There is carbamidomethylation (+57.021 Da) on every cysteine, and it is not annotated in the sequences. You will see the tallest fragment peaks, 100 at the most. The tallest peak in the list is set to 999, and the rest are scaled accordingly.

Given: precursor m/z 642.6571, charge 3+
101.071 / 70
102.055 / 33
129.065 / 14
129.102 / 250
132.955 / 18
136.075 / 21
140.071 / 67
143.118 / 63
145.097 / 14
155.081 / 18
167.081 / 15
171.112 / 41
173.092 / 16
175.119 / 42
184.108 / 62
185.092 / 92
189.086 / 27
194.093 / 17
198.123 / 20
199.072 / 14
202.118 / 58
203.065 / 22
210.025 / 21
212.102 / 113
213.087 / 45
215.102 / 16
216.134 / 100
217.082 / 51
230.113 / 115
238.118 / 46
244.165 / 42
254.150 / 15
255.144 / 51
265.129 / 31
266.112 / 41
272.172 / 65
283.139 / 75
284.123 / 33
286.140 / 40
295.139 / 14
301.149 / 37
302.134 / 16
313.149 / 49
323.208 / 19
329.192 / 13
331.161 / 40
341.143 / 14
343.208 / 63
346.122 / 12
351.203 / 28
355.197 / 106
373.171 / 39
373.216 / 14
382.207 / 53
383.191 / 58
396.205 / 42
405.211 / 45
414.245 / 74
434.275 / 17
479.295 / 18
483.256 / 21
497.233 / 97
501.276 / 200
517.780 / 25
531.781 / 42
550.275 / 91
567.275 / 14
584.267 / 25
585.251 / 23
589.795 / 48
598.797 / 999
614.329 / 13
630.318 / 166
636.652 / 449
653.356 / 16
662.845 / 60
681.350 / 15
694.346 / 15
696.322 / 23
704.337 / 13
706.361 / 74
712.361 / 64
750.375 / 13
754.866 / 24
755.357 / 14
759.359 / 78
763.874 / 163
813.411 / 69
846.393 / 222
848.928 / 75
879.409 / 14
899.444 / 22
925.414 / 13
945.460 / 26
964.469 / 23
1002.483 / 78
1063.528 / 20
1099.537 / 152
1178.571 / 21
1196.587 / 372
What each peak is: 175.119 (y1 +R) | 272.172 (y2 +P) | 343.208 (y3 +A) | 414.245 (y4 +A) | 501.276 (y5 +S) | 630.318 (y6 +E) | 759.359 (y7 +E) | 846.393 (y8 +S) | 945.460 (y9 +V) | 1002.483 (y10 +G) | 1099.537 (y11 +P) | 550.275 (y11(2+)) | 1196.587 (y12 +P) | 598.797 (y12(2+)) | 662.845 (y13(2+) +K) | 706.361 (y14(2+) +S) | 763.874 (y15(2+) +D) | 813.411 (y16(2+) +V) | 848.928 (y17(2+) +A) | 899.444 (y18(2+) +T) | 230.113 (b2 +QT) | 301.149 (b3 +A) | 255.144 (y2-17) | 1178.571 (y12-18) | 589.795 (y12-18(2+)) | 754.866 (y15-18(2+)) | 755.357 (y15-17(2+)) | 212.102 (b2-18) | 213.087 (b2-17) | 283.139 (b3-18) | 284.123 (b3-17) | 382.207 (b4-18) | 383.191 (b4-17) | 497.233 (b5-18) | 584.267 (b6-18) | 585.251 (b6-17) | 712.361 (b7-18) | 405.211 (b8-18(2+)) | 964.469 (b10-17) | 531.781 (b11-18(2+)) | 704.337 (b14-18(2+)) | 101.071 (a1) | 202.118 (a2) | 636.652 (parent-18(3+)) | 143.118 (internal AV-28) | 145.097 (internal TA-28) | 155.081 (internal PG) | 171.112 (internal AV) | 173.092 (internal TA) | 189.086 (internal SE-28) | 198.123 (internal SK-18) | 199.072 (internal SE-18) | 203.065 (internal DS) | 215.102 (internal VD) | 216.134 (internal SK) | 217.082 (internal SE) | 254.150 (internal PGV) | 286.140 (internal AVD) | 302.134 (internal VDS) | 313.149 (internal DSK-18) | 323.208 (internal KPP) | 331.161 (internal DSK) | 346.122 (internal SEE) | 351.203 (internal PPGV) | 373.171 (internal AVDS) | 567.275 (internal PPGVSE) | 102.055 (imm. E)
ID: QTAVDSKPPGVSEESAAPR, confident, 99%
Modified residues: none; Calculated mass: 1924.9490 Da; Bond coverage: 18 of 18; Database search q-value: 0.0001; From protein: Uncharacterized protein (AXG93_3509s1040, A0A176VQ74); Organism: Marchantia polymorpha

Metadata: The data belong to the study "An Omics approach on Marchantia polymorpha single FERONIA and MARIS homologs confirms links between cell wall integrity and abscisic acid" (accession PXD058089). Derived from Marchantia polymorpha. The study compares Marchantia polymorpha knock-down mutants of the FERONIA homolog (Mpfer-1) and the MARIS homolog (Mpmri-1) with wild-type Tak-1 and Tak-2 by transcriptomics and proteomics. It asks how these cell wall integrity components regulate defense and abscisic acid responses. Sample details: run type: fraction series; material: thallus with rhizoids; pooled conditions: Tak-1, Tak-2, Mpfer-1, Mpmri-1; extract: strong cation exchange fractionation; fraction: SCX fraction 5. Digestion protease: trypsin. Run on Q Exactive Plus, fragmented with HCD.